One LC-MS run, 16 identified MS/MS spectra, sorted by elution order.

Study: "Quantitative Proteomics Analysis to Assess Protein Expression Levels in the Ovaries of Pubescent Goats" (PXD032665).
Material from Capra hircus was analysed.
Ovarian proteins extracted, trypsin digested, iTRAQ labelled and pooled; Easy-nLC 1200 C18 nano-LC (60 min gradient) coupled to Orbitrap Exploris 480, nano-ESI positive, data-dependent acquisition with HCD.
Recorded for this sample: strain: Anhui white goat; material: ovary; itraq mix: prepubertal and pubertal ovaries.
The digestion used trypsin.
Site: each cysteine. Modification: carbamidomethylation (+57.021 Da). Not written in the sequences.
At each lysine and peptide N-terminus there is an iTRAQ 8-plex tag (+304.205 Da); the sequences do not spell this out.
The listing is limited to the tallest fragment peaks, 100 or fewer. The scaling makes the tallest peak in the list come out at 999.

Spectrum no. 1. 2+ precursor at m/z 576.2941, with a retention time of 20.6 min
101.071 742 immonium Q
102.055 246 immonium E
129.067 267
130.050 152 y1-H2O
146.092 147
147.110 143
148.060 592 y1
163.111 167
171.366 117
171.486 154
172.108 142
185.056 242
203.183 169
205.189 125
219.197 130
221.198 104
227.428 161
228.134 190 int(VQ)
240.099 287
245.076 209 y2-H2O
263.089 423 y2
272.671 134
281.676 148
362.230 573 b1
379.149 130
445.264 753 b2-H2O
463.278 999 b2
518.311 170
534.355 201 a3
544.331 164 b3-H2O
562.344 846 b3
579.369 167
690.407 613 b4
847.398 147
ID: GTVQQADE (confident)
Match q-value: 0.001

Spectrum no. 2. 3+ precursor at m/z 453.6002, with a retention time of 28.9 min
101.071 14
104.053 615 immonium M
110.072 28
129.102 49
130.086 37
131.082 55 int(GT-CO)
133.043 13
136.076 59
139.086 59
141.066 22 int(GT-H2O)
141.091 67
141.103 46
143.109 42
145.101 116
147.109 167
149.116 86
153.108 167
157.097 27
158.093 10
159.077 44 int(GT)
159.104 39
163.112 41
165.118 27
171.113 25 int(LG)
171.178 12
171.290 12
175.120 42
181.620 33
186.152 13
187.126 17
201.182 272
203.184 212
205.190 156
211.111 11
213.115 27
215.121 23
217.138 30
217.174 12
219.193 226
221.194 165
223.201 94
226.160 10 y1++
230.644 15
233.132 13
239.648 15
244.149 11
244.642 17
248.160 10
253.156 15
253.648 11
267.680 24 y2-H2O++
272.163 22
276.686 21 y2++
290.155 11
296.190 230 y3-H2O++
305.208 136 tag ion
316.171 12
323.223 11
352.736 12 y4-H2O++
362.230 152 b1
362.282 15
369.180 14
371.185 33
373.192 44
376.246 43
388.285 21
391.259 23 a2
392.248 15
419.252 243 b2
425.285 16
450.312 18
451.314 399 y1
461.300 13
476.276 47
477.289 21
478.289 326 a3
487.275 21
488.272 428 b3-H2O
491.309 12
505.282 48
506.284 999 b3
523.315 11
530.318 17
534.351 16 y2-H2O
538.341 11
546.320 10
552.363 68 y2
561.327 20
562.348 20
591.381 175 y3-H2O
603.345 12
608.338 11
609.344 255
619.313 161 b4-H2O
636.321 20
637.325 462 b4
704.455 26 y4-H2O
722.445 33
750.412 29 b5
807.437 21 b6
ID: GGSMLGTK (confident)
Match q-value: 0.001

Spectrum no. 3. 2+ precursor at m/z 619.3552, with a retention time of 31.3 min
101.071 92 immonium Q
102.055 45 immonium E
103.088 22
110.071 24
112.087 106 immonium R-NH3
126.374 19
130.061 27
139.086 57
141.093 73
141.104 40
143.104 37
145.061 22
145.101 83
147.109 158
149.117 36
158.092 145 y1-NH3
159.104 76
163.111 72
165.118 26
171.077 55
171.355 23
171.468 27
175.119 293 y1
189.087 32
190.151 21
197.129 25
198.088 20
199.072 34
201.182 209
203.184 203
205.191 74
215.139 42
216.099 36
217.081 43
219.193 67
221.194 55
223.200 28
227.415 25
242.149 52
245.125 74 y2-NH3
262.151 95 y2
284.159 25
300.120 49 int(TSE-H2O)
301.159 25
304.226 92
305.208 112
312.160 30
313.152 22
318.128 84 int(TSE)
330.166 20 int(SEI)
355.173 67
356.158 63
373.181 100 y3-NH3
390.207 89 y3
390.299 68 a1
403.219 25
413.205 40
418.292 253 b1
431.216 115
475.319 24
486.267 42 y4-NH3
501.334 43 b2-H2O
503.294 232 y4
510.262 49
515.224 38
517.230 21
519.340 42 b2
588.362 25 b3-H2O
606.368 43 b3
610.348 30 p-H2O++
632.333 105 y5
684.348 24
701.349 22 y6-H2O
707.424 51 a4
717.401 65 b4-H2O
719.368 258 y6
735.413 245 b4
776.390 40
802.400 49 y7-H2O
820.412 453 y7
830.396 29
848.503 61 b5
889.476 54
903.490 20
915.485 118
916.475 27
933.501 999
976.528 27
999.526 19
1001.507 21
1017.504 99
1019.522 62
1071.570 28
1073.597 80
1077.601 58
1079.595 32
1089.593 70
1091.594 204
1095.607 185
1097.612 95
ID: LTSEIQSR (confident)
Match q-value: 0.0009

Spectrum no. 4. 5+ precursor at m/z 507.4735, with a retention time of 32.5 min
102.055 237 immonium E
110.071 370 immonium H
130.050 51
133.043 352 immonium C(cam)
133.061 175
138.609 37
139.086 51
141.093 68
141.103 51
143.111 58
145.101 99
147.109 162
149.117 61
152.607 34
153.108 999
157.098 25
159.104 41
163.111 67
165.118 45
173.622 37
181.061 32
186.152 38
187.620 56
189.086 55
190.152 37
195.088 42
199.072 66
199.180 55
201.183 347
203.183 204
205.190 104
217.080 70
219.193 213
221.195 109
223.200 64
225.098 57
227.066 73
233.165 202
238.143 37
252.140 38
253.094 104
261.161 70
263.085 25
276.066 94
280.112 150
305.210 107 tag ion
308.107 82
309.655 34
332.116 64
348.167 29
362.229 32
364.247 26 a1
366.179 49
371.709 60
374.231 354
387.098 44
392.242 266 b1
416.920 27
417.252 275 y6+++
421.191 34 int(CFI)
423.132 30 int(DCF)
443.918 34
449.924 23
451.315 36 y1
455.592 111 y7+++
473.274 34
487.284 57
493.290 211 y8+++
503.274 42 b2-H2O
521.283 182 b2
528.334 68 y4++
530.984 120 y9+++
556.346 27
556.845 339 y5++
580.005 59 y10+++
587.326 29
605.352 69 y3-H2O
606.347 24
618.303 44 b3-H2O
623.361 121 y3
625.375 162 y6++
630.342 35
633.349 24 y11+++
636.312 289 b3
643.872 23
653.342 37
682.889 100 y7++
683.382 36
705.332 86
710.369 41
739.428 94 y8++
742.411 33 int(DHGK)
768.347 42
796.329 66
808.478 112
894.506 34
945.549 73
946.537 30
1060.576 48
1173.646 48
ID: SEDCFILDHGKDGK (confident)
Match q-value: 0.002

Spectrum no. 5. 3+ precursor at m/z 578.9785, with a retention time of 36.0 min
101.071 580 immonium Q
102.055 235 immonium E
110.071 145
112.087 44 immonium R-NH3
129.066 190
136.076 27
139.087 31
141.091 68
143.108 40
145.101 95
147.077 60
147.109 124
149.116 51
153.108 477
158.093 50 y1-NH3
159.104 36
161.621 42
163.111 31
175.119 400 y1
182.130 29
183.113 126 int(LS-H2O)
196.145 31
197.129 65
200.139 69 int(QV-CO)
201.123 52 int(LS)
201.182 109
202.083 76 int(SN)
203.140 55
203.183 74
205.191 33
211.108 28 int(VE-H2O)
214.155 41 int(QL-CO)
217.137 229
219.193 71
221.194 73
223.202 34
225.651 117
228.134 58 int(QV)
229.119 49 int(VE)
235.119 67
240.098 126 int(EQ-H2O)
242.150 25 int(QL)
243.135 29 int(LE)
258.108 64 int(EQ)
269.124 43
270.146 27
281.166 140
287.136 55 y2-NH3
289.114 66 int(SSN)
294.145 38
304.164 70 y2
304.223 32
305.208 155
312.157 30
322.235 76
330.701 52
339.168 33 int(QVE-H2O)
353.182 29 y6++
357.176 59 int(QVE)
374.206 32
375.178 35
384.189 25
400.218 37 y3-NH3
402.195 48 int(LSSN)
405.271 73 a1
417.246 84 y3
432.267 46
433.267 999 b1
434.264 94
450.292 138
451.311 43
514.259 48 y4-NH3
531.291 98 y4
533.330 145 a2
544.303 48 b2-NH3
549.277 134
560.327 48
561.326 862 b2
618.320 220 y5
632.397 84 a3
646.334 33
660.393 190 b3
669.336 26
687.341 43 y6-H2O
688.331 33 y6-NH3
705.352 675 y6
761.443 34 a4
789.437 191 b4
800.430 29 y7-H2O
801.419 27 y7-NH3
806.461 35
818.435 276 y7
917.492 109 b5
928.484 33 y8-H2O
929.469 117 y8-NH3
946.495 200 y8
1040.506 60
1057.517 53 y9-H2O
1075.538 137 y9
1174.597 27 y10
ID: QQVEQLSSNLER (confident)
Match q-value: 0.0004

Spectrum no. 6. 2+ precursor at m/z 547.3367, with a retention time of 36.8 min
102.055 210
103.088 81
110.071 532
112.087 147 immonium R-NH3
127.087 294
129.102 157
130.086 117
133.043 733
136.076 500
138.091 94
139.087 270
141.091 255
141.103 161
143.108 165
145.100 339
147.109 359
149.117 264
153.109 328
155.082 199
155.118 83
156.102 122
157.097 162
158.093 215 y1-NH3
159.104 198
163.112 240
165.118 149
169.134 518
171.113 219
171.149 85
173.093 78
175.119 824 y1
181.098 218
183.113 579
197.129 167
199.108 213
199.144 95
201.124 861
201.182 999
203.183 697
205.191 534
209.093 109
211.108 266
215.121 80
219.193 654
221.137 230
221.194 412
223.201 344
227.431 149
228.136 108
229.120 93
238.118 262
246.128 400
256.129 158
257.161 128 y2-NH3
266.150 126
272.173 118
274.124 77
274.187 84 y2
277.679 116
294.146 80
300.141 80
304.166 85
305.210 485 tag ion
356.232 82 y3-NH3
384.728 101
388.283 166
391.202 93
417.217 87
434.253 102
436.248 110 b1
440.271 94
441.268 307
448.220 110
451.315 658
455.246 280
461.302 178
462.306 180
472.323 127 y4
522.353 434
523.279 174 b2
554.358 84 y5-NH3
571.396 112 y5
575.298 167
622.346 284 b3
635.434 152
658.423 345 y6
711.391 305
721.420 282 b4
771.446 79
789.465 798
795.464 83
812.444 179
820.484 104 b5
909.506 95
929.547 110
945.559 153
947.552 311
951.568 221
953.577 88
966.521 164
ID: MSVVVVR (fairly confident)
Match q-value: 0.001

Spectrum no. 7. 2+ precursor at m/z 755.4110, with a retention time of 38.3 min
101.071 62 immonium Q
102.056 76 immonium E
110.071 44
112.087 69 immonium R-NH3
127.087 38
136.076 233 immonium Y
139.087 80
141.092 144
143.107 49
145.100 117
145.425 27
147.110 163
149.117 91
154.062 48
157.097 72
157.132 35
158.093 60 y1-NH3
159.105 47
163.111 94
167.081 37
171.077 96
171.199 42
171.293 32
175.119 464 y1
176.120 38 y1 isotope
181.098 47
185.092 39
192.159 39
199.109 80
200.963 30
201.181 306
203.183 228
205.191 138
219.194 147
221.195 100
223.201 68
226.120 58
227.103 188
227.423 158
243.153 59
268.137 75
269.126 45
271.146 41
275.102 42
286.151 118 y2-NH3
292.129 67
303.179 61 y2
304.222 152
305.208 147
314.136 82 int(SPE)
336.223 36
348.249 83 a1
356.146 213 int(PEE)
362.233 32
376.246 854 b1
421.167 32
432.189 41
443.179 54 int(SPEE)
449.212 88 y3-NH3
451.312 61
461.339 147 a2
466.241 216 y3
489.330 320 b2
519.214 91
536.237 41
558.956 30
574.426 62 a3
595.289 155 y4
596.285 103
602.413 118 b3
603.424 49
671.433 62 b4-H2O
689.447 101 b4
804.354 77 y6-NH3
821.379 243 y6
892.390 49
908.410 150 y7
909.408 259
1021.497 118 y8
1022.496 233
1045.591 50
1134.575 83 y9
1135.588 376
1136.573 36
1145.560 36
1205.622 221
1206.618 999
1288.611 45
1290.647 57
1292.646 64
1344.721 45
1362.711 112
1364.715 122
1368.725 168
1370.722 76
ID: ALLSPEEYQR (confident)
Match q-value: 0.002

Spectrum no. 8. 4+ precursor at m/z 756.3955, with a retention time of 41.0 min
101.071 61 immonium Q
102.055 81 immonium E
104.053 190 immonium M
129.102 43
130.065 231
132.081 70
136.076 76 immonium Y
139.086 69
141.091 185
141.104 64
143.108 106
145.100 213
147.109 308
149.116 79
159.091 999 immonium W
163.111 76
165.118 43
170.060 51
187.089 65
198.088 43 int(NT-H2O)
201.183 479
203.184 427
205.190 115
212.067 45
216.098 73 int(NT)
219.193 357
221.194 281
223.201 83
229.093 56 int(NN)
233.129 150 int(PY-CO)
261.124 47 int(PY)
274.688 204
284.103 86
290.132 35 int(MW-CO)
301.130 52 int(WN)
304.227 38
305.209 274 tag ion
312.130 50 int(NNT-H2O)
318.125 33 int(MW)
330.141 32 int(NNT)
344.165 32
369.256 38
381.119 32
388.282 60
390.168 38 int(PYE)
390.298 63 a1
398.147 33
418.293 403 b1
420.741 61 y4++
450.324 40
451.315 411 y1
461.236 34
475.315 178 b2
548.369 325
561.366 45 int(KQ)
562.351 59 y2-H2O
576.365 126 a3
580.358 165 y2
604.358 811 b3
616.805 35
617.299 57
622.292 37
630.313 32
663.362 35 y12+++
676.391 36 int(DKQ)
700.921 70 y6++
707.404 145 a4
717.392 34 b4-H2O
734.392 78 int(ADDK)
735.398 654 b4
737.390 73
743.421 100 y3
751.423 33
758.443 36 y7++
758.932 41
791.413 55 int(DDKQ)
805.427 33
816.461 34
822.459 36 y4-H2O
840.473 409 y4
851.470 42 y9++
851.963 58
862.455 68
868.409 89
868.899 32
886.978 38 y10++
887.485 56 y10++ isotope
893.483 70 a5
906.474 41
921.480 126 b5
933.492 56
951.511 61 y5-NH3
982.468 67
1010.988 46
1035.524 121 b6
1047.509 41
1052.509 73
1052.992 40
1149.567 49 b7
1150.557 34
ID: LGEMWNNTAADDKQPYEK (confident)
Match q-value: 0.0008

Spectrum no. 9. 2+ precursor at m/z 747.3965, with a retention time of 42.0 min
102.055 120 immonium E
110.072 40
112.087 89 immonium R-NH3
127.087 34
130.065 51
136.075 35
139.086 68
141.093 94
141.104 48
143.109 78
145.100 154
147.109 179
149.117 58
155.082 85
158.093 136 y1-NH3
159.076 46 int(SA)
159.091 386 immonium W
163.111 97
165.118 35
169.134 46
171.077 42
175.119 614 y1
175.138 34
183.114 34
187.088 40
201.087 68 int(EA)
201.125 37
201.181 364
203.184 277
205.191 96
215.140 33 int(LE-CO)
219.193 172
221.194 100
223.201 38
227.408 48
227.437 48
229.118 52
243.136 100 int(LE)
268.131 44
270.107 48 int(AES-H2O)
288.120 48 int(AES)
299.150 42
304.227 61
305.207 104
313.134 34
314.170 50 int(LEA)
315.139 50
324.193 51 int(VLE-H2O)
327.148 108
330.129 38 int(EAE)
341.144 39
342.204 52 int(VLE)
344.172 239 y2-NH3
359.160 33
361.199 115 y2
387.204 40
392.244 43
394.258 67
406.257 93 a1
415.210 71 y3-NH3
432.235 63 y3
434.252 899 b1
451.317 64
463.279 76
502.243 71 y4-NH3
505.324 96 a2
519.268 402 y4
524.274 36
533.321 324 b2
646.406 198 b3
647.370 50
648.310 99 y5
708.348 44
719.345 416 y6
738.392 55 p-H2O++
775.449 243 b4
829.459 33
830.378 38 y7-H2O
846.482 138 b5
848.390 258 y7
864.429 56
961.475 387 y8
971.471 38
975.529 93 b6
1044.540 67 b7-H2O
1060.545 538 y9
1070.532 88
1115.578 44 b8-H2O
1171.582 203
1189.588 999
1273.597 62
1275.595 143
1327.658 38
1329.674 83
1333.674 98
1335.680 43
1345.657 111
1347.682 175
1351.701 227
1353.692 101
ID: EVLEAESAWR (confident)
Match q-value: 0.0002

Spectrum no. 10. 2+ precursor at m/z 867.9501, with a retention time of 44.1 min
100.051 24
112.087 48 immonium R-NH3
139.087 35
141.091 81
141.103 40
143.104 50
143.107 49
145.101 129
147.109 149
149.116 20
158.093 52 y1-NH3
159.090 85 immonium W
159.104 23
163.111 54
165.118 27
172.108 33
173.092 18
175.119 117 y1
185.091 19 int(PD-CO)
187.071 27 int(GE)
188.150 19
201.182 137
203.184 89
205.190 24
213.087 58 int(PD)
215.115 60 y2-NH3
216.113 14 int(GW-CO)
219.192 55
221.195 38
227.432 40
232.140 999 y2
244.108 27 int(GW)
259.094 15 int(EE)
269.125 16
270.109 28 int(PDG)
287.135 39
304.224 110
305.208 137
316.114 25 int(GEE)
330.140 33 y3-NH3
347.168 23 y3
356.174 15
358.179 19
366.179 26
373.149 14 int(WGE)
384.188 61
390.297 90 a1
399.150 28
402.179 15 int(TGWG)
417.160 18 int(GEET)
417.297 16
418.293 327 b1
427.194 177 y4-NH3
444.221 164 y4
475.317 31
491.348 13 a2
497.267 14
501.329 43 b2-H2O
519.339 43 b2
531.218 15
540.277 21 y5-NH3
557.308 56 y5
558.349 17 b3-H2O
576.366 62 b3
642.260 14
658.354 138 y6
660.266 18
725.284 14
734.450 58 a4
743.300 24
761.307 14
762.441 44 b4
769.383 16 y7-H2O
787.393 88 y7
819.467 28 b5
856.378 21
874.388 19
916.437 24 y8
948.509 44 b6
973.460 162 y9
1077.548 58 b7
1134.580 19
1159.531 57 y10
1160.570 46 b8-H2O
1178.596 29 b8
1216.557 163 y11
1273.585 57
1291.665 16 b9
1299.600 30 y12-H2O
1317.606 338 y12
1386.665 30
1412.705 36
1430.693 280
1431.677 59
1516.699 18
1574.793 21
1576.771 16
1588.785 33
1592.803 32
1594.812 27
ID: ITGWGEETLPDGR (confident)
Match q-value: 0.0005

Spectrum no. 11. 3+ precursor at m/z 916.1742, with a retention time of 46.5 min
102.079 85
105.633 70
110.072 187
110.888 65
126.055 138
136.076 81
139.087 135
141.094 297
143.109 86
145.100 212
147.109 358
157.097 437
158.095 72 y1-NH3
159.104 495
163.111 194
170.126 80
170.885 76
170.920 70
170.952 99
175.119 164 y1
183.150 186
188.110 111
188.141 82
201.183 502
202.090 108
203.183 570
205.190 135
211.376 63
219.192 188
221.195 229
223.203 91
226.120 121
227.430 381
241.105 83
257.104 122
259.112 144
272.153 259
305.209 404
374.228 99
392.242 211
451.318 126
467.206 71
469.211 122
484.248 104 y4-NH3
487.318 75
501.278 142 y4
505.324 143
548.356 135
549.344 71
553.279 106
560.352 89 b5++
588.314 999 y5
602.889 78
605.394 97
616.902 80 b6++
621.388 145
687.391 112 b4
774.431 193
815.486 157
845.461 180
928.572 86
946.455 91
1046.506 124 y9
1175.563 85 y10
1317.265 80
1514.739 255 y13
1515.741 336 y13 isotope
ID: PGIDKLPIEETLEDSPQTR (fairly confident)
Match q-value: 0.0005

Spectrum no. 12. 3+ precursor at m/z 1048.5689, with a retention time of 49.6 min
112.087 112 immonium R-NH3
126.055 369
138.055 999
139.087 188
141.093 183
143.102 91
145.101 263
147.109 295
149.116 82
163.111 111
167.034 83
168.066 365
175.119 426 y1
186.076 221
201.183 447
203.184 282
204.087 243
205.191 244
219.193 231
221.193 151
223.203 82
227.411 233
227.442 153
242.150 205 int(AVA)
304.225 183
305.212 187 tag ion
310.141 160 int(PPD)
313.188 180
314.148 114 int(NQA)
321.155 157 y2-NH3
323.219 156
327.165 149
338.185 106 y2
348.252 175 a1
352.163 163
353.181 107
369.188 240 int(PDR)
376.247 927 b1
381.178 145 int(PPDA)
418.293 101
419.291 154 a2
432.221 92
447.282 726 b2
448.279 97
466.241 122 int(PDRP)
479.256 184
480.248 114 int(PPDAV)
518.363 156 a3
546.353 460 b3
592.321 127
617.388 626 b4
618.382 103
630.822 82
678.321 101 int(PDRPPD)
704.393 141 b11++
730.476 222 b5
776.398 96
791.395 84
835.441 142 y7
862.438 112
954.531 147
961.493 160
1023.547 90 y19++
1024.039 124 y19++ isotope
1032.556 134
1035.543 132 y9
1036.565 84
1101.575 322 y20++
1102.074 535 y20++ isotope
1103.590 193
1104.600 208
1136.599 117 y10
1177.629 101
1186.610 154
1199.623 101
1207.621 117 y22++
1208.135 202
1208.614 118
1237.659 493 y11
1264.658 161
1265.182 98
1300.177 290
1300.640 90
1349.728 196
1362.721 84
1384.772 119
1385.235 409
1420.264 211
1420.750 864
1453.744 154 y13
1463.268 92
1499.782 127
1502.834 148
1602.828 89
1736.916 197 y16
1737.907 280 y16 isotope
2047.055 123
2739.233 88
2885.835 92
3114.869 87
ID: AAVAIPDRPPDAVLTDTTSLNQAALYR (confident)
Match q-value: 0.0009

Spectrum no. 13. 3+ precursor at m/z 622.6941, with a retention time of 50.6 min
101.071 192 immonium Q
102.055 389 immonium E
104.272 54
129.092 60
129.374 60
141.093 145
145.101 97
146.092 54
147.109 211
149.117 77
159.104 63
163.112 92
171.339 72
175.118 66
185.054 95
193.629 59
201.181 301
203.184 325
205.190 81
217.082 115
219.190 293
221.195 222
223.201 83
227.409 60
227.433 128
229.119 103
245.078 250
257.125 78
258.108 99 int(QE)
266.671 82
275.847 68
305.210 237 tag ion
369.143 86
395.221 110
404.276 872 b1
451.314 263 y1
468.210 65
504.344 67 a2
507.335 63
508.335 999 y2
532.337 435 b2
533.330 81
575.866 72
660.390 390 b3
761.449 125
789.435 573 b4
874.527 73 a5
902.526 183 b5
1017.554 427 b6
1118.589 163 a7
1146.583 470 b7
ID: VQQEIDEVIGK (confident)
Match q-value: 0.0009

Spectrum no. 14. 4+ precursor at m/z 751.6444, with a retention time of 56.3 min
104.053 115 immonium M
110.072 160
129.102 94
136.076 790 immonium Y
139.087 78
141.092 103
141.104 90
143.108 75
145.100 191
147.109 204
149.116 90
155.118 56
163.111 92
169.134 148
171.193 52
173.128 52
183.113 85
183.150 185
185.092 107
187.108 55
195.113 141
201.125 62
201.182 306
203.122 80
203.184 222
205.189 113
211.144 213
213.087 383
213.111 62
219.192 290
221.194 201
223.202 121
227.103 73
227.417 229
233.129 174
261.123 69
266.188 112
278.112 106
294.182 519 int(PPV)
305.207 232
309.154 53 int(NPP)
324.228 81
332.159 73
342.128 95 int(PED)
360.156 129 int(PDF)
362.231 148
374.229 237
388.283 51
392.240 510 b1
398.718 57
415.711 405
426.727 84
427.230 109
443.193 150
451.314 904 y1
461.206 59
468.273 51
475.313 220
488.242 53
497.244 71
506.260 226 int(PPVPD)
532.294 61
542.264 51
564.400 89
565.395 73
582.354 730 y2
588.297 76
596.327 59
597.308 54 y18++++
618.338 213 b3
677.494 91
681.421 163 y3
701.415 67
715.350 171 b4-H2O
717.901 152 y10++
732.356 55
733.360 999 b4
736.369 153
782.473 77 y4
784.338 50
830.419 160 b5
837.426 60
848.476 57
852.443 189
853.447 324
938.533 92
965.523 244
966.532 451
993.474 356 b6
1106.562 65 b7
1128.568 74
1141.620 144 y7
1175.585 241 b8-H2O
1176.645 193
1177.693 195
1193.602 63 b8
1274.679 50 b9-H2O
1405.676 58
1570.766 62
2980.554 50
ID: SPEDPYLSVYNPPVPDFTVMK (confident)
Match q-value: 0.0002

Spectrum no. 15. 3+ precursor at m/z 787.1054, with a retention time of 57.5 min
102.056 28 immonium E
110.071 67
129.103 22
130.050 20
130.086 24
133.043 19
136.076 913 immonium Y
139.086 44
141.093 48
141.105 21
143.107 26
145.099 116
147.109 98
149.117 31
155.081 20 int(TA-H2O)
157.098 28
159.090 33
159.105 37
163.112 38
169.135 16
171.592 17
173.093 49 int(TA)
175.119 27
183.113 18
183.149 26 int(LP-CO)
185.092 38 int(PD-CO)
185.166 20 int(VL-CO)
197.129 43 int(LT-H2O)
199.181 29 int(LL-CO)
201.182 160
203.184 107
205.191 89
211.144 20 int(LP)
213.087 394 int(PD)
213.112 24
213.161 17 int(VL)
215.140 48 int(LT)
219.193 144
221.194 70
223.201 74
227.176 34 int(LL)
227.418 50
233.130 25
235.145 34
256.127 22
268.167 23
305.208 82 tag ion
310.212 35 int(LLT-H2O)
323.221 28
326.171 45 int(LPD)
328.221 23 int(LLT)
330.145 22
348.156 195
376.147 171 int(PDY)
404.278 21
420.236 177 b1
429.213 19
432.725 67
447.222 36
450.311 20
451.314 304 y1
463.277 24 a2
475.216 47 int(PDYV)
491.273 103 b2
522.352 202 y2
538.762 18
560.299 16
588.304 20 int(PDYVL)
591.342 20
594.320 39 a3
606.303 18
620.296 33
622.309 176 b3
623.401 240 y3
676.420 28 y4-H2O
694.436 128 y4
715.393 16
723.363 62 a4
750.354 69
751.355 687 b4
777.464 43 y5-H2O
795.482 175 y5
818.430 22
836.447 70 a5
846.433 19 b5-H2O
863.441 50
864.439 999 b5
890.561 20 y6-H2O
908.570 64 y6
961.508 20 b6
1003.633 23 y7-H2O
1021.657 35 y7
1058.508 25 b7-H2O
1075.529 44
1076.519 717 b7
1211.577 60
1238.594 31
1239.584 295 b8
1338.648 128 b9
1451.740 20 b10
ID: DAMELPDYVLLTATAK (confident)
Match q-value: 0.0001

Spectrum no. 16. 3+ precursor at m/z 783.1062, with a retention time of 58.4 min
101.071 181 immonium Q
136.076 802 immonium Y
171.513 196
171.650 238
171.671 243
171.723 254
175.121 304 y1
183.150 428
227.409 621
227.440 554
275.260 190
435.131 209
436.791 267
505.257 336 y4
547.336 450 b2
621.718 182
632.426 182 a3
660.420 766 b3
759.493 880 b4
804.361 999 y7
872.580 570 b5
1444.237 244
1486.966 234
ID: ELLVLPIYANLPSDMQAR (fairly confident)
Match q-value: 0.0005